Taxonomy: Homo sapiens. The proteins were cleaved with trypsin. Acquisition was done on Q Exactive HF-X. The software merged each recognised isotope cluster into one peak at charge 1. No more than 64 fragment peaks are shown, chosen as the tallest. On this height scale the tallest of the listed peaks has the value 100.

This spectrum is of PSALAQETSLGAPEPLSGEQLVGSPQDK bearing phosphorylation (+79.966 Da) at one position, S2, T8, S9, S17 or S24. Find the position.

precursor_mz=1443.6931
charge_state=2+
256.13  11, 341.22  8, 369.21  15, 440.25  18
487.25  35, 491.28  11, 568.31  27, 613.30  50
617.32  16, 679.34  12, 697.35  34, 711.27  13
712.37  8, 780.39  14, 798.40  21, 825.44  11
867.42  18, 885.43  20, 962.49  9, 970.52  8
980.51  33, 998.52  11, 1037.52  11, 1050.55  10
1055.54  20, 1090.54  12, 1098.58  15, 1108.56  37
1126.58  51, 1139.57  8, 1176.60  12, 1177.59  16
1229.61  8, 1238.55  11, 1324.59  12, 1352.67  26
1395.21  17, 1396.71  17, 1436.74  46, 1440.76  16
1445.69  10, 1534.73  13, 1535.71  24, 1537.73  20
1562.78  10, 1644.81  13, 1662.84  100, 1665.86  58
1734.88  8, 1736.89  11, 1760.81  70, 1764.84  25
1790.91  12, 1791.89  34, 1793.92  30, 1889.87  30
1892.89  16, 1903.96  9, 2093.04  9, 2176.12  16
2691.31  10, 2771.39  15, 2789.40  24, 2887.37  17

The answer is S24, corresponding to PSALAQETSLGAPEPLSGEQLVGS[Phospho]PQDK. Compatible with y6 at 711.27 and b22 at 2176.12: S24. Not compatible: S17. The assignment to S24 agrees with b12 at 1126.58, b14 at 1352.67 and y16 at 1760.81, while the assignment to S9 does not. When tested against b12 at 1126.58, b14 at 1352.67 and y16 at 1760.81, the placement at S24 holds and the placement at T8 does not.

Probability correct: 99%
Fragment matches: {"b3": 256.13, "a4": 341.22, "b4": 369.21, "b5": 440.25, "y4": 487.25, "b6": 568.31, "y6-98": 613.30, "b7-18": 679.34, "b7": 697.35, "y6": 711.27, "y7-98": 712.37, "b8-18": 780.39, "b8": 798.40, "y8-98": 825.44, "b9-18": 867.42, "b9": 885.43, "a10": 970.52, "b10-18": 980.51, "b10": 998.52, "b11-18": 1037.52, "b11": 1055.54, "a12": 1098.58, "b12-18": 1108.56, "b12": 1126.58, "y11-98": 1139.57, "y12": 1324.59, "b14": 1352.67, "y14-98": 1436.74, "y14": 1534.73, "y16-98": 1662.84, "y16": 1760.81, "y19-98": 1903.96, "b22": 2176.12}